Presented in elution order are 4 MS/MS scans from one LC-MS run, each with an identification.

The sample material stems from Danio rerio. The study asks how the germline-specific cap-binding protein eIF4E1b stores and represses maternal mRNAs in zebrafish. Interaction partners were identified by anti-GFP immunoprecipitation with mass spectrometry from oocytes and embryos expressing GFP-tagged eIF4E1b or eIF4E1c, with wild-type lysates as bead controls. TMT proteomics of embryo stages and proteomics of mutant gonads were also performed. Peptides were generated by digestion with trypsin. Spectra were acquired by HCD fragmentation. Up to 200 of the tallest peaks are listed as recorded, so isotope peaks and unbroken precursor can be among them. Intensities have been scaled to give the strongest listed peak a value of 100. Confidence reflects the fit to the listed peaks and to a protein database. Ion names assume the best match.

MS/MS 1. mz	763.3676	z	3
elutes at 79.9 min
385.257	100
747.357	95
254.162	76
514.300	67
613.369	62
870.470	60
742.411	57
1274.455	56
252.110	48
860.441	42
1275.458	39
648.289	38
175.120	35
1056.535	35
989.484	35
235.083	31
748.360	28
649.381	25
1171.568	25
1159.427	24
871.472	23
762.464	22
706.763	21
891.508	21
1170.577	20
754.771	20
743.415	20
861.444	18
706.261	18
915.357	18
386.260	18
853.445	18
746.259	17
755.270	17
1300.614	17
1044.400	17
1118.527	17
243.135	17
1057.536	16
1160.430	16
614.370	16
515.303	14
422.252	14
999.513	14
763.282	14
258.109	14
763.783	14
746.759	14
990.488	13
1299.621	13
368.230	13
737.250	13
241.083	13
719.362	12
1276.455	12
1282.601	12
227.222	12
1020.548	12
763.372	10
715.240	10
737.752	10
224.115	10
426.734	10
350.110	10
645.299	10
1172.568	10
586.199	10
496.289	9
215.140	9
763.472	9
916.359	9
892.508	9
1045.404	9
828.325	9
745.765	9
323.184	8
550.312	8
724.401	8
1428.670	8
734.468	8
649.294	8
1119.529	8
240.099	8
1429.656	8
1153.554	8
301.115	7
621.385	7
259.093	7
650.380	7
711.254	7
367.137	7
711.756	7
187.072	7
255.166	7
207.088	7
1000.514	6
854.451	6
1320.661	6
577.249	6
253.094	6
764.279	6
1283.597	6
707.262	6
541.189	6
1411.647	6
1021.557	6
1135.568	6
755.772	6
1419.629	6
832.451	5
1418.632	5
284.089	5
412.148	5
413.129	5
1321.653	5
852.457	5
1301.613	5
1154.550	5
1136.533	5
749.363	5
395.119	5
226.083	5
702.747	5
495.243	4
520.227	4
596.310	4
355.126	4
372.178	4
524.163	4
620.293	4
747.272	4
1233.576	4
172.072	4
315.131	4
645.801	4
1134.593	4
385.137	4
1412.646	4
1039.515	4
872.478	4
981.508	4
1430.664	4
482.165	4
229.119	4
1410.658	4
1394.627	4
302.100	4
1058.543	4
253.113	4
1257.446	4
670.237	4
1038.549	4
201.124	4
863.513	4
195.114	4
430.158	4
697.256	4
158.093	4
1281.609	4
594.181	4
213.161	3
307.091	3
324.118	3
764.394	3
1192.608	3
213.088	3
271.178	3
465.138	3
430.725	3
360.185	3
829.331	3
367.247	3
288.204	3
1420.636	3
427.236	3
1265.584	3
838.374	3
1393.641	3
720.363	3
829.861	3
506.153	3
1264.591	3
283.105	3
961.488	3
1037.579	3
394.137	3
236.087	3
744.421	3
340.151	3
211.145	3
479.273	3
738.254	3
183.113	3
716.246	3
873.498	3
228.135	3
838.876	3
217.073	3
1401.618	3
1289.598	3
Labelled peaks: 175.120 -> y1 +R | 288.204 -> y2 +L | 385.257 -> y3 +P | 514.300 -> y4 +E | 613.369 -> y5 +V | 742.411 -> y6 +E | 870.470 -> y7 +Q | 999.513 -> y8 +E | 1056.535 -> y9 +G | 1170.577 -> y10 +N | 1299.621 -> y11 +E | 1428.670 -> y12 +E | 254.162 -> b2 +RP | 520.227 -> b4 +S[+79.9663]V | 577.249 -> b5 +G | 648.289 -> b6 +A | 747.357 -> b7 +V | 860.441 -> b8 +L | 430.725 -> b8++ | 989.484 -> b9 +E | 495.243 -> b9++ | 1118.527 -> b10 +E | 1289.598 -> b12 +NG | 645.299 -> b12++ | 1418.632 -> b13 +E | 838.374 -> b15++ +QE | 158.093 -> y1-NH3 | 271.178 -> y2-NH3 | 367.247 -> y3-H2O | 368.230 -> y3-NH3 | 496.289 -> y4-H2O | 724.401 -> y6-H2O | 852.457 -> y7-H2O | 853.445 -> y7-NH3 | 426.734 -> y7-H2O++ | 981.508 -> y8-H2O | 1039.515 -> y9-NH3 | 1153.554 -> y10-NH3 | 1281.609 -> y11-H2O | 1282.601 -> y11-NH3 | 1410.658 -> y12-H2O | 1411.647 -> y12-NH3 | 323.184 -> b3-H3PO4 | 422.252 -> b4-H3PO4 | 479.273 -> b5-H3PO4 | 550.312 -> b6-H3PO4 | 649.381 -> b7-H3PO4 | 891.508 -> b9-H3PO4 | 1020.548 -> b10-H3PO4 | 1134.593 -> b11-H3PO4 | 596.310 -> b12-H3PO4++ | 1320.661 -> b13-H3PO4 | 1401.618 -> b13-NH3 | 829.861 -> b15-NH3++ | 620.293 -> a6 | 719.362 -> a7 | 832.451 -> a8 | 961.488 -> a9 | 763.372 -> prec+++ | 172.072 -> internal NG | 187.072 -> internal GE | 201.124 -> internal EV-CO | 211.145 -> internal PL | 213.161 -> internal VL | 215.140 -> internal LE-CO | 228.135 -> internal VGA | 229.119 -> internal EV | 240.099 -> internal EQ-H2O | 241.083 -> internal EE-H2O | 243.135 -> internal LE | 258.109 -> internal EQ | 259.093 -> internal EE | 283.105 -> internal ENG-H2O | 301.115 -> internal ENG | 315.131 -> internal GEQ | 372.178 -> internal LEE | 430.158 -> internal EENG | 255.166 -> b2 13C | 386.260 -> y3 13C | 427.236 -> y7-H2O++ 13C | 515.303 -> y4 13C | 614.370 -> y5 13C | 645.801 -> b12++ 13C | 649.294 -> b6 13C | 650.380 -> b7-H3PO4 13C | 720.363 -> a7 13C | 743.415 -> y6 13C | 744.421 -> y6 13C2 | 748.360 -> b7 13C | 749.363 -> b7 13C2 | 838.876 -> b15++ 13C | 854.451 -> y7-NH3 13C | 861.444 -> b8 13C | 871.472 -> y7 13C | 872.478 -> y7 13C2 | 892.508 -> b9-H3PO4 13C | 990.488 -> b9 13C | 1000.514 -> y8 13C | 1021.557 -> b10-H3PO4 13C | 1057.536 -> y9 13C | 1058.543 -> y9 13C2 | 1119.529 -> b10 13C | 1154.550 -> y10-NH3 13C | 1283.597 -> y11-NH3 13C | 1300.614 -> y11 13C | 1301.613 -> y11 13C2 | 1321.653 -> b13-H3PO4 13C | 1412.646 -> y12-NH3 13C | 1419.629 -> b13 13C | 1420.636 -> b13 13C2
ID: RPS[+79.9663]VGAVLEENGEQEVEPLR
Estimated probability: 95%
PTMs: phosphorylation on S3; Mass error: -1.6 ppm; Backbone bonds with an ion: 17 of 19; Measured neutral mass: 2287.081 Da

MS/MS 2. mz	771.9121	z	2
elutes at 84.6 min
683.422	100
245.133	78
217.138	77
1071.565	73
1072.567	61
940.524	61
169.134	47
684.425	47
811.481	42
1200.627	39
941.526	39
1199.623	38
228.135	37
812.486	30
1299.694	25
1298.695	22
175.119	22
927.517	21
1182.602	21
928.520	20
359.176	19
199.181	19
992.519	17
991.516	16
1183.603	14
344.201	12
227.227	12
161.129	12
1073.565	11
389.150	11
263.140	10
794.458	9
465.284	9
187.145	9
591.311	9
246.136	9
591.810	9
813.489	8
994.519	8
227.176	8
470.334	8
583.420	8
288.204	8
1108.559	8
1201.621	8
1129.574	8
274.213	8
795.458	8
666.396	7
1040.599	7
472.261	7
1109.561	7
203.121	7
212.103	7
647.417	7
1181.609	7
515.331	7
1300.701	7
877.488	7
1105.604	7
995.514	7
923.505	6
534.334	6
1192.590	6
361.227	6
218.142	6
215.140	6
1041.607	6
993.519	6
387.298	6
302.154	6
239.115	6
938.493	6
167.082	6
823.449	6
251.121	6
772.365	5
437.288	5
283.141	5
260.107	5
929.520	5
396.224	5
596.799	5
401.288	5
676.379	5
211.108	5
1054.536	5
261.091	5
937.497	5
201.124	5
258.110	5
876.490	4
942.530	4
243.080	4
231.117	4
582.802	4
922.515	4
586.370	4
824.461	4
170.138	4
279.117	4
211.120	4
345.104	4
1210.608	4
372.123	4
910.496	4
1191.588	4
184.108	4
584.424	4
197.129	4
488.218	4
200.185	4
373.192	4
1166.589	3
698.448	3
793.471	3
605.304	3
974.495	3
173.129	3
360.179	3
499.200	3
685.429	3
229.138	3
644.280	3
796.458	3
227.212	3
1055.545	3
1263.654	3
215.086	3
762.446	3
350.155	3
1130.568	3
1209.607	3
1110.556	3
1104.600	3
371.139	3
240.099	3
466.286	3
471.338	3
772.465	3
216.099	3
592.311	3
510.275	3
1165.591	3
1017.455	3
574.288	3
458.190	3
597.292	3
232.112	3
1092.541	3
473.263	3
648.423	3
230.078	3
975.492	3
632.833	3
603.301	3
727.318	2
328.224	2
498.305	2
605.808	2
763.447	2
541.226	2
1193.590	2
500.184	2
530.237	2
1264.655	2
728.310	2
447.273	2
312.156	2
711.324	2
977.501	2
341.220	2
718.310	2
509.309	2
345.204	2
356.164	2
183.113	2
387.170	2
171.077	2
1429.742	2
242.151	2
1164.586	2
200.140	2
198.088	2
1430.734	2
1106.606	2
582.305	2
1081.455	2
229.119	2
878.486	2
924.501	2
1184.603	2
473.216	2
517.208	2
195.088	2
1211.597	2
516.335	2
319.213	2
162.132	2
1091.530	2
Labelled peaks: 175.119 -> y1 +R | 288.204 -> y2 +L | 401.288 -> y3 +L | 515.331 -> y4 +N | 586.370 -> y5 +A | 683.422 -> y6 +P | 811.481 -> y7 +Q | 940.524 -> y8 +E | 1071.565 -> y9 +M | 1199.623 -> y10 +Q | 1298.695 -> y11 +V | 1429.742 -> y12 +M | 245.133 -> b2 +LM | 344.201 -> b3 +V | 472.261 -> b4 +Q | 603.301 -> b5 +M | 498.305 -> y4-NH3 | 666.396 -> y6-NH3 | 794.458 -> y7-NH3 | 922.515 -> y8-H2O | 923.505 -> y8-NH3 | 1054.536 -> y9-NH3 | 1181.609 -> y10-H2O | 1182.602 -> y10-NH3 | 591.311 -> y10-H2O++ | 217.138 -> a2 | 199.181 -> internal LL-CO | 200.140 -> internal VQ-CO | 203.121 -> internal MV-CO | 227.176 -> internal LL | 228.135 -> internal VQ | 231.117 -> internal MV | 232.112 -> internal QM-CO | 240.099 -> internal EQ-H2O | 243.080 -> internal ME-H2O | 258.110 -> internal EQ | 260.107 -> internal QM | 261.091 -> internal ME | 283.141 -> internal PAN | 341.220 -> internal NLL | 359.176 -> internal MVQ | 371.139 -> internal QME-H2O | 389.150 -> internal QME | 396.224 -> internal PANL | 488.218 -> internal VQME | 509.309 -> internal PANLL | 517.208 -> internal QMEQ | 200.185 -> internal LL-CO 13C | 218.142 -> a2 13C | 229.138 -> internal VQ 13C | 246.136 -> b2 13C | 345.204 -> b3 13C | 360.179 -> internal MVQ 13C | 473.263 -> b4 13C | 516.335 -> y4 13C | 591.810 -> y10-H2O++ 13C | 592.311 -> y10-H2O++ 13C2 | 684.425 -> y6 13C | 685.429 -> y6 13C2 | 795.458 -> y7-NH3 13C | 796.458 -> y7-NH3 13C2 | 812.486 -> y7 13C | 813.489 -> y7 13C2 | 924.501 -> y8-NH3 13C | 941.526 -> y8 13C | 942.530 -> y8 13C2 | 1055.545 -> y9-NH3 13C | 1072.567 -> y9 13C | 1073.565 -> y9 13C2 | 1183.603 -> y10-NH3 13C | 1184.603 -> y10-NH3 13C2 | 1200.627 -> y10 13C | 1201.621 -> y10 13C2 | 1299.694 -> y11 13C | 1300.701 -> y11 13C2 | 1430.734 -> y12 13C
ID: LMVQMEQPANLLR
Estimated probability: 99%
PTMs: none; Mass error: +2.5 ppm; Backbone bonds with an ion: 12 of 12; Measured neutral mass: 1541.810 Da

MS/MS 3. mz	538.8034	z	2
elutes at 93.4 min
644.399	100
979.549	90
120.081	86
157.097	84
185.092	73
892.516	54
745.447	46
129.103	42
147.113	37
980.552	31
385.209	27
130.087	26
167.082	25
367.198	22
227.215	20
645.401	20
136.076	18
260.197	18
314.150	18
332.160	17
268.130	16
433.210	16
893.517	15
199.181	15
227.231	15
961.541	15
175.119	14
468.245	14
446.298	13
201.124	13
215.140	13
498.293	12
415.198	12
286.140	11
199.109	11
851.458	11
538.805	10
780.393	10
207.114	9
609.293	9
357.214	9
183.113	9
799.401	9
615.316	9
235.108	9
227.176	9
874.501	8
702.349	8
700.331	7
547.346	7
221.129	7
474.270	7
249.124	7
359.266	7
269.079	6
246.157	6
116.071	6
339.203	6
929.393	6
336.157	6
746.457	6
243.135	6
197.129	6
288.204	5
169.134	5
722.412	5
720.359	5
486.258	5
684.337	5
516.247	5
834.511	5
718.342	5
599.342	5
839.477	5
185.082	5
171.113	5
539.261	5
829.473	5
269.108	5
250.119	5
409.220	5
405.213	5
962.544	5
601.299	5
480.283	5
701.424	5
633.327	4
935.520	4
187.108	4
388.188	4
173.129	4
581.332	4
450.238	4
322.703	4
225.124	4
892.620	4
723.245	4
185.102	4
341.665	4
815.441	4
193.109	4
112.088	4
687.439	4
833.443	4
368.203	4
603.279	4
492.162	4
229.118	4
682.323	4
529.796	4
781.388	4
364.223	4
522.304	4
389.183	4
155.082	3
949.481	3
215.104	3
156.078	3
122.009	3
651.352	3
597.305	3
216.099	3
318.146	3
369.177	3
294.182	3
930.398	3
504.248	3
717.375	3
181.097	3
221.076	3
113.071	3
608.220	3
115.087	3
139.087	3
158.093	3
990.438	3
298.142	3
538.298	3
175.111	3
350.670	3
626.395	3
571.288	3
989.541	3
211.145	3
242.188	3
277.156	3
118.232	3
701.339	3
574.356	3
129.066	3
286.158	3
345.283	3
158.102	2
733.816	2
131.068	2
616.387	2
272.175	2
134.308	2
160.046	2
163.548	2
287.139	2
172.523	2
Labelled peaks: 147.113 -> y1 +K | 260.197 -> y2 +I | 359.266 -> y3 +V | 446.298 -> y4 +S | 547.346 -> y5 +T | 644.399 -> y6 +P | 322.703 -> y6++ | 745.447 -> y7 +T | 892.516 -> y8 +F | 979.549 -> y9 +S | 185.092 -> b2 +PS | 332.160 -> b3 +F | 433.210 -> b4 +T | 718.342 -> b7 +PTS | 129.103 -> y1-H2O | 130.087 -> y1-NH3 | 242.188 -> y2-H2O | 626.395 -> y6-H2O | 364.223 -> y7-H2O++ | 874.501 -> y8-H2O | 961.541 -> y9-H2O | 167.082 -> b2-H2O | 314.150 -> b3-H2O | 415.198 -> b4-H2O | 700.331 -> b7-H2O | 799.401 -> b8-H2O | 157.097 -> a2 | 405.213 -> a4 | 529.796 -> prec-H2O++ | 538.805 -> prec++ | 171.113 -> internal TP-CO | 181.097 -> internal TP-H2O | 187.108 -> internal SV | 199.109 -> internal TP | 207.114 -> internal SF-CO | 221.129 -> internal FT-CO | 235.108 -> internal SF | 249.124 -> internal FT | 268.130 -> internal PTS-H2O | 286.140 -> internal PTS | 318.146 -> internal SFT-H2O | 336.157 -> internal SFT | 385.209 -> internal PTSV | 498.293 -> internal PTSVI | 120.081 -> imm. F | 158.102 -> a2 13C | 645.401 -> y6 13C | 701.339 -> b7-H2O 13C | 893.517 -> y8 13C | 962.544 -> y9-H2O 13C | 980.552 -> y9 13C
ID: PSFTPTSVIK
Estimated probability: 99%
PTMs: none; Mass error: +0.8 ppm; Backbone bonds with an ion: 9 of 9; Measured neutral mass: 1075.592 Da

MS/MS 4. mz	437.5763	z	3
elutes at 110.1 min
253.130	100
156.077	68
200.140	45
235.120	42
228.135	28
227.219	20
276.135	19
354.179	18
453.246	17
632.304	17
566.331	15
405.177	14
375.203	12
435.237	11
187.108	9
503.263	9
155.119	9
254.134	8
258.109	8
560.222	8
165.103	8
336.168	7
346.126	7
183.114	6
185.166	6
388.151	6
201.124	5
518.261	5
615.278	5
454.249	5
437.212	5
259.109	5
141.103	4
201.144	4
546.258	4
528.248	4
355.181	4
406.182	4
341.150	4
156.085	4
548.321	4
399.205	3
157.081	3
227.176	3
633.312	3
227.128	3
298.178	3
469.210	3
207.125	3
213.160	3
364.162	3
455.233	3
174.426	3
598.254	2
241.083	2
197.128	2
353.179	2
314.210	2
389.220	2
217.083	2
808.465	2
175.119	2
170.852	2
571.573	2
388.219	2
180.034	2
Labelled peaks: 156.077 -> y1 +H | 253.130 -> y2 +P | 354.179 -> y3 +T | 453.246 -> y4 +V | 227.128 -> y4++ | 566.331 -> y5 +L | 808.465 -> y7 +EL | 228.135 -> b2 +NI | 375.203 -> b3 +F | 503.263 -> b4 +Q | 632.304 -> b5 +E | 235.120 -> y2-H2O | 336.168 -> y3-H2O | 435.237 -> y4-H2O | 548.321 -> y5-H2O | 615.278 -> b5-NH3 | 200.140 -> a2 | 183.114 -> internal VT-H2O | 185.166 -> internal LV-CO | 201.124 -> internal VT | 213.160 -> internal LV | 227.176 -> internal LL | 258.109 -> internal QE | 276.135 -> internal FQ | 298.178 -> internal VTP | 314.210 -> internal LVT | 389.220 -> internal IFQ | 405.177 -> internal FQE | 518.261 -> internal IFQE | 157.081 -> y1 13C | 201.144 -> a2 13C | 254.134 -> y2 13C | 355.181 -> y3 13C | 406.182 -> internal FQE 13C | 454.249 -> y4 13C | 633.312 -> b5 13C
ID: NIFQELLVTPH
Estimated probability: 99%
PTMs: none; Mass error: +3.1 ppm; Backbone bonds with an ion: 9 of 10; Measured neutral mass: 1309.707 Da